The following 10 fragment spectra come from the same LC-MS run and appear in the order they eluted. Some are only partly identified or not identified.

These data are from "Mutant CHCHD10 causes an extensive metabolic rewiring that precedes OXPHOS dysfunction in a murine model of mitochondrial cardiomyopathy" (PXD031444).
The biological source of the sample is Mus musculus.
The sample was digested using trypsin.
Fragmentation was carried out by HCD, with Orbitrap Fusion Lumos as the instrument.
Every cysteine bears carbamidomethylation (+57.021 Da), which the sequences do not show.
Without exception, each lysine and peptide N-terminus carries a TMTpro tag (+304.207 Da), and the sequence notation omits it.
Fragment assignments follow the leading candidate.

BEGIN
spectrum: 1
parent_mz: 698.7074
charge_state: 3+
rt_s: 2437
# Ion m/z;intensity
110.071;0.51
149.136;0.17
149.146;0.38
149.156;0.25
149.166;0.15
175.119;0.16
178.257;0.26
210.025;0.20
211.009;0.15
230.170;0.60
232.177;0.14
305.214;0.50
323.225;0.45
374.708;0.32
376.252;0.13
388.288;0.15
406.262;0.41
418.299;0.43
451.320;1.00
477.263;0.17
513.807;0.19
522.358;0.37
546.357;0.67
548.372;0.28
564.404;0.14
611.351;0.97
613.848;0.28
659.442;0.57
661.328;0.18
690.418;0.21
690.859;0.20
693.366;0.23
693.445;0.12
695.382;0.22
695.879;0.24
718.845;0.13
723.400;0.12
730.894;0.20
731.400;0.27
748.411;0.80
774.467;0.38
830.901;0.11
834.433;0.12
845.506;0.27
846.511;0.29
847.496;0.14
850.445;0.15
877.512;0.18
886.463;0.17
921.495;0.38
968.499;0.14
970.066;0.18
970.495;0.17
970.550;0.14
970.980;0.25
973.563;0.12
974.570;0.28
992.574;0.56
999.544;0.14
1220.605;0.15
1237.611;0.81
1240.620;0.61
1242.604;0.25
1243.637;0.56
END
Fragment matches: 451.320 = y1 +K, 611.351 = y2 +C, 748.411 = y3 +H, 374.708 = y3 2+, 418.299 = b1 +L, 546.357 = b2 +Q, 659.442 = b3 +I, 774.467 = b4 +N[Deamidated], 845.506 = b5 +A, 973.563 = b6 +Q, 110.071 = imm. H, 305.214 = tag ion, 846.511 = b5 isotope
Best candidate: LQIN[Deamidated]AQNCVHCK - 99%
Elemental formula: C76[13C]14H150N22[15N]4O26S2

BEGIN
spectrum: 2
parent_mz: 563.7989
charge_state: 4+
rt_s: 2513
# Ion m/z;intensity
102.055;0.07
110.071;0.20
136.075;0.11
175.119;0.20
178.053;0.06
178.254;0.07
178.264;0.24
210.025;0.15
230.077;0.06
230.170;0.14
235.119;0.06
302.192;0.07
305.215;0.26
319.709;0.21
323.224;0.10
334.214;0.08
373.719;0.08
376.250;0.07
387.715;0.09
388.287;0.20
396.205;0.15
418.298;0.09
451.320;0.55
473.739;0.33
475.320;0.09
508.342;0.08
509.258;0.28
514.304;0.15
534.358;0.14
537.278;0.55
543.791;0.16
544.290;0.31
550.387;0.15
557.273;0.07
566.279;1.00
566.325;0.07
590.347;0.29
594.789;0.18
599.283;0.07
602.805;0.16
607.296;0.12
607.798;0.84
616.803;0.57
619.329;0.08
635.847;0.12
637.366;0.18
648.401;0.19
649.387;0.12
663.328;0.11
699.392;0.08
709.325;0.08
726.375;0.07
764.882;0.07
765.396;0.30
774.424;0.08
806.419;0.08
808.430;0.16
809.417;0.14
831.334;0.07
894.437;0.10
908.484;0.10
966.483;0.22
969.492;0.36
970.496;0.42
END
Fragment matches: 451.320 = y1 +K, 534.358 = y2 +T[Dehydrated], 648.401 = y3 +N, 808.430 = y4 +C, 566.325 = b2 +FN, 637.366 = b3 +A, 774.424 = b4 +H, 387.715 = b4 2+, 473.739 = b6 2+ +GD, 509.258 = b7 2+ +A, 566.279 = b8 2+ +N, 616.803 = b9 2+ +T, 396.205 = y4-NH3 2+, 557.273 = b8-H2O 2+, 607.798 = b9-H2O 2+, 110.071 = imm. H, 305.215 = tag ion
Best candidate: FNAHGDANTIVCNT[Dehydrated]K - 85%
Elemental formula: C85[13C]14H156N24[15N]4O29S

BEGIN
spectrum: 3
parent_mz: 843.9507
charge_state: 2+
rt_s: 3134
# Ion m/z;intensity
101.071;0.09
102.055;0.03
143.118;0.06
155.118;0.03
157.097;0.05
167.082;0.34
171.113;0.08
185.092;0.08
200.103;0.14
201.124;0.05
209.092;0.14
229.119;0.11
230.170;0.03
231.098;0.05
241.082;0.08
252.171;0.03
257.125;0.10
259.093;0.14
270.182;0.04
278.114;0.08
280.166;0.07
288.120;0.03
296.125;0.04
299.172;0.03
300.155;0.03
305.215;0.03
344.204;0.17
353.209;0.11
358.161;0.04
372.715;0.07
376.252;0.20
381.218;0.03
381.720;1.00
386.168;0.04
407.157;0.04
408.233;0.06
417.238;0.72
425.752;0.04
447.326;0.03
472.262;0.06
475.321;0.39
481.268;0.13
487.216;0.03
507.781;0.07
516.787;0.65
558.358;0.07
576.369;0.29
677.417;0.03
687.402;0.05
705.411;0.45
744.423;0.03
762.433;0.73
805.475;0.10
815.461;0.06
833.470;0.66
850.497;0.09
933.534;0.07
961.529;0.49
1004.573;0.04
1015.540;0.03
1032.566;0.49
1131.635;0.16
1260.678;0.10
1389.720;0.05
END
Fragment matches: nothing assigned
Best candidate: unidentified

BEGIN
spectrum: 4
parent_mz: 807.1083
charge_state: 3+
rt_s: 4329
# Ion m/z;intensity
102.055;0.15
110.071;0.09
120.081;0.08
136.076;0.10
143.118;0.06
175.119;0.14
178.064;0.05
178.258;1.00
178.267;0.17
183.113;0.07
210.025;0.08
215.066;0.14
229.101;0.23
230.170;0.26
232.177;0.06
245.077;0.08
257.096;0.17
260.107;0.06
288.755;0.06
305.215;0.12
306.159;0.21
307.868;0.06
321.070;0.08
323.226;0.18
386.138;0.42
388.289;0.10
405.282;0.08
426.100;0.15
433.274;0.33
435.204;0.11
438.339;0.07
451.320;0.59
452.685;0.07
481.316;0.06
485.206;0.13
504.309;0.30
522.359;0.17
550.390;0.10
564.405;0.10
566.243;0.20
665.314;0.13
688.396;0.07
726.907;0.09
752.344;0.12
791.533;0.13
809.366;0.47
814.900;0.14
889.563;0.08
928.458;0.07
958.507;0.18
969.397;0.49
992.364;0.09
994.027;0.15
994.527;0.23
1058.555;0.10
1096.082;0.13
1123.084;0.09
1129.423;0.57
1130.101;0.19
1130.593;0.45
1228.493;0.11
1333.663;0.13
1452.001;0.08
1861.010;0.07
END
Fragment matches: 451.320 = y1 +K, 564.405 = y2 +L, 791.533 = y4 +LN, 1333.663 = y9, 958.507 = y15 2+, 994.027 = y16 2+ +A, 433.274 = b1 +Q, 504.309 = b2 +A, 688.396 = b4 +PS, 405.282 = a1, 305.215 = tag ion, 994.527 = y16 2+ isotope
Best candidate: QAPSIATIGSTCDLNLK plus a sodium ion in place of a proton (+21.982 Da), site not determined - 40%

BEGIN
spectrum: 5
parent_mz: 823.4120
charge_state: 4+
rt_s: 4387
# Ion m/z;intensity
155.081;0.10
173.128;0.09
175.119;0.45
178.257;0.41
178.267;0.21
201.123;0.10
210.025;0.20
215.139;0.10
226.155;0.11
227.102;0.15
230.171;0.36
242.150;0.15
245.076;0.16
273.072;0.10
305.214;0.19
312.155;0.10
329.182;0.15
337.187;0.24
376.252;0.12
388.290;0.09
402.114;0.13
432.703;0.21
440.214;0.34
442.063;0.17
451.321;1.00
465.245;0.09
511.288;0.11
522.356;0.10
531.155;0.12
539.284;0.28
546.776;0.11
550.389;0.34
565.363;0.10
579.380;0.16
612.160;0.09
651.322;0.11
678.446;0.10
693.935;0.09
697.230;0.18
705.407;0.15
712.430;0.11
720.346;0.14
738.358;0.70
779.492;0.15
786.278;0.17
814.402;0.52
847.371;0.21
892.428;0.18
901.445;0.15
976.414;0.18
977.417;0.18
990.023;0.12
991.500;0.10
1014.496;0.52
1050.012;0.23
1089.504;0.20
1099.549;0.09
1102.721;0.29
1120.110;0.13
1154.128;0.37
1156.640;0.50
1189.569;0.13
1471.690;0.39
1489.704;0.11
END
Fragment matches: 451.321 = y1 +K, 565.363 = y2 +N, 712.430 = y3 +F, 901.445 = y12 2+, 1014.496 = y14 2+ +PE, 1050.012 = y15 2+ +A, 1099.549 = y16 2+ +V, 465.245 = b1 +C, 651.322 = b2 +W, 738.358 = b3 +S, 892.428 = b5 +PG, 991.500 = b6 +V, 720.346 = b3-H2O, 305.214 = tag ion
Best candidate: CWSPGVTVAPEMCPIRSTEDFNK as its M+1 isotope - 99%
Elemental formula: C131[13C]14H227N33[15N]4O43S3

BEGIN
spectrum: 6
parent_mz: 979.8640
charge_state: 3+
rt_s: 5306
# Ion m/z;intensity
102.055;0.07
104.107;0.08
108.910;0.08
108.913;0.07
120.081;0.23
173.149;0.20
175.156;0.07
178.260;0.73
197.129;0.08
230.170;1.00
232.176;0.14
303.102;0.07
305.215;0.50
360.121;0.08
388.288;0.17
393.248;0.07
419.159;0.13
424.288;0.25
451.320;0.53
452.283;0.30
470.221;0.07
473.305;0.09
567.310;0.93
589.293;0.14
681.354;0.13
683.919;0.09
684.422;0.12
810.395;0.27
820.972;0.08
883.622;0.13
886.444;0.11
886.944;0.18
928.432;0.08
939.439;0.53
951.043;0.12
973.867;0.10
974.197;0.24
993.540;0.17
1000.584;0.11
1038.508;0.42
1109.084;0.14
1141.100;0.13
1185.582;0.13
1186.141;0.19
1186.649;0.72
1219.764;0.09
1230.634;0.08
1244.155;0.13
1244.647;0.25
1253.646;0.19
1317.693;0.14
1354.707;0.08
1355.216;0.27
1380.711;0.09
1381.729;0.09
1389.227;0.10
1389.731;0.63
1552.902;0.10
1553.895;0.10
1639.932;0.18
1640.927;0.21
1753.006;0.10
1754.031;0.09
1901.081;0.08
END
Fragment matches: nothing assigned
Best candidate: no confident match

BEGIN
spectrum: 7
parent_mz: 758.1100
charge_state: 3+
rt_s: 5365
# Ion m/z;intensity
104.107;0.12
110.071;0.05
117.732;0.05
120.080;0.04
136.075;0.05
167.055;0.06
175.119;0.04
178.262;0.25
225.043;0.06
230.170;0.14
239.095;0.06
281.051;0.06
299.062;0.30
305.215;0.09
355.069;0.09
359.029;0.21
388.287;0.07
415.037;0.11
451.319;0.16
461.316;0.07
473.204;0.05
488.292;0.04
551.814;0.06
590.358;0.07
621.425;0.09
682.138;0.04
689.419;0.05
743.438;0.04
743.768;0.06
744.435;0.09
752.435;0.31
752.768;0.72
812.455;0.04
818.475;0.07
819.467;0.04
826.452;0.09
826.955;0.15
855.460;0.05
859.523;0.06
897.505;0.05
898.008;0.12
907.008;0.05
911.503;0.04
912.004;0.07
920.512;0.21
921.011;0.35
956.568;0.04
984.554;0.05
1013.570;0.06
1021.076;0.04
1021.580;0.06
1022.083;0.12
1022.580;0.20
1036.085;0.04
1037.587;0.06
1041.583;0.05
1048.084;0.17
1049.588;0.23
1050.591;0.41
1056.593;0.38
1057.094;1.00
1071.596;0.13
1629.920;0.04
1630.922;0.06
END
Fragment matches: 451.319 = y1 +K, 621.425 = y3 +GL, 956.568 = y6 +ALE[Cation:Na], 461.316 = b1 +R, 590.358 = b2 +E, 818.475 = b4 +VE, 551.814 = b7 2+ +NVA, 826.452 = b12 2+, 911.503 = b14 2+ +GL, 897.505 = y14-H2O 2+, 1013.570 = b6-H2O, 752.435 = parent-NH3 3+, 305.215 = tag ion, 752.768 = parent-NH3 3+ isotope, 826.955 = b12 2+ isotope, 912.004 = b14 2+ isotope
Best candidate: REVENVAITALEGLK and a sodium ion in place of a proton (+21.982 Da), position not fixed by the fragments - 75%

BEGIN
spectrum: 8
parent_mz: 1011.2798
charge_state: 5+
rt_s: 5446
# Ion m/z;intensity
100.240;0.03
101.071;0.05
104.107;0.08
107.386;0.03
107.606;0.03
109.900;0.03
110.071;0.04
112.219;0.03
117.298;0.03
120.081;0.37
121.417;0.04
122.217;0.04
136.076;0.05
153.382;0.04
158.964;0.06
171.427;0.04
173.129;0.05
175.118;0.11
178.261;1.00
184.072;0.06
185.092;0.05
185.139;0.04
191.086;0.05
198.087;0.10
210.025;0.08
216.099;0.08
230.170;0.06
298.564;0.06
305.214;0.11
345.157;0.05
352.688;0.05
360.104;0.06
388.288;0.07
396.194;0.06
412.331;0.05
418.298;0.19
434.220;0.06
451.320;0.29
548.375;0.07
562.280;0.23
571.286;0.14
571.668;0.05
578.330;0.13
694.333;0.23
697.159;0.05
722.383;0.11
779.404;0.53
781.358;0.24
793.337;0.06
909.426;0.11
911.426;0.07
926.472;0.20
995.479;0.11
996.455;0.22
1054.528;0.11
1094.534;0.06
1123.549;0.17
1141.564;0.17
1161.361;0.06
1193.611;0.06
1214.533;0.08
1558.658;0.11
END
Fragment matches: 175.118 = y1 +R, 434.220 = y3 +CV, 694.333 = y5 +PY, 781.358 = y6 +S, 909.426 = y7 +Q, 996.455 = y8 +S, 1214.533 = y10 +SM, 1558.658 = y14, 418.298 = b1 +L, 578.330 = b2 +C, 722.383 = b4 +GS, 779.404 = b5 +G, 926.472 = b6 +F, 1054.528 = b7 +Q, 1141.564 = b8 +S, 1123.549 = b8-H2O, 185.092 = int(SP), 198.087 = int(QS-H2O), 216.099 = int(QS), 101.071 = imm. Q, 120.081 = imm. F, 136.076 = imm. Y, 305.214 = tag ion
Best candidate: LCGSGFQSIVSGCQEICSKDAEVVLCGGTESMSQSPYCVR as its M+1 isotope - 85%
Elemental formula: C197[13C]14H342N54[15N]4O72S6

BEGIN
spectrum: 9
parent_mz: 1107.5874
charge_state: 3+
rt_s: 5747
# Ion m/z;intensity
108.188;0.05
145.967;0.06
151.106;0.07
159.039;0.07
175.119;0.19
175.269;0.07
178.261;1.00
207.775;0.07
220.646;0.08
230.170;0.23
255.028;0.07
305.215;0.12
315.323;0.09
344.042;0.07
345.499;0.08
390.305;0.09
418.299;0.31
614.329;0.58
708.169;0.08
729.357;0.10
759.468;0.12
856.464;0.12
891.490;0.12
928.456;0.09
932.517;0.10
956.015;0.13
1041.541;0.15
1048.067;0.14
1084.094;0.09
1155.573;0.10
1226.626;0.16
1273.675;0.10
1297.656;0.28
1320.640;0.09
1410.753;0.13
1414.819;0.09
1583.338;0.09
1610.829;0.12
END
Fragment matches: 175.119 = y1 +R, 614.329 = y4 +YLY, 729.357 = y5 +D, 928.456 = y7 +QA, 1041.541 = y8 +I, 1155.573 = y9 +N, 1226.626 = y10 +A, 1297.656 = y11 +A, 1410.753 = y12 +I, 1610.829 = y14 +AE, 418.299 = b1 +L, 759.468 = b4 +LNN, 891.490 = b10 2+, 956.015 = b11 2+ +E, 1048.067 = b13 2+ +IA, 390.305 = a1, 305.215 = tag ion
Best candidate: LLNNGDKW[Dioxidation]EAEIAANIQADYLYR - 85%
Elemental formula: C136[13C]14H232N34[15N]4O46

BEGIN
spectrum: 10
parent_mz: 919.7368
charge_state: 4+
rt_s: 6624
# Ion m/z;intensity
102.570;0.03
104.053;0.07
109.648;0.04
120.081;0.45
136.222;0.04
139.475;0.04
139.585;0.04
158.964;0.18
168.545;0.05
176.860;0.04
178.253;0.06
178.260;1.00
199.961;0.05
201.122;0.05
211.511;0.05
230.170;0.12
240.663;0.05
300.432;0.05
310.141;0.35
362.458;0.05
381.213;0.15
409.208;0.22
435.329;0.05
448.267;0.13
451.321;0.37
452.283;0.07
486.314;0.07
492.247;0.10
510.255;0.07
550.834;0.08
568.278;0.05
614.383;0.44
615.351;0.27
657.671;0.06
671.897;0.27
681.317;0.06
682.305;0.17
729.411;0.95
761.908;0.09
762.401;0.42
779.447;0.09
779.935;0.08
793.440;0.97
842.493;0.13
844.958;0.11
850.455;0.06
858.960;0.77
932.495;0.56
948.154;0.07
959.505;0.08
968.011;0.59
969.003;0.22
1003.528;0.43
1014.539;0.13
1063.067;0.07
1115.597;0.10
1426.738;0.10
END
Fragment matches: 451.321 = y1 +K, 614.383 = y2 +Y, 729.411 = y3 +D, 842.493 = y4 +L, 1014.539 = y6 +GN[Deamidated], 1115.597 = y7 +T, 1426.738 = y10 +PDV, 762.401 = y11 2+ +P, 452.283 = b1 +F, 486.314 = b3 2+ +SK, 550.834 = b4 2+ +E, 615.351 = b5 2+ +E, 671.897 = b6 2+ +I, 793.440 = b8 2+ +DQ, 858.960 = b9 2+ +M, 932.495 = b10 2+ +F, 968.011 = b11 2+ +A, 1003.528 = b12 2+ +A, 850.455 = b9-NH3 2+, 959.505 = b11-NH3 2+, 201.122 = int(VT), 310.141 = int(PPD), 409.208 = int(PPDV), 510.255 = int(PPDVT), 104.053 = imm. M, 120.081 = imm. F
Best candidate: FSKEEIDQMFAAFPPDVTGN[Deamidated]LDYK - 95%
Elemental formula: C150[13C]21H258N30[15N]6O50S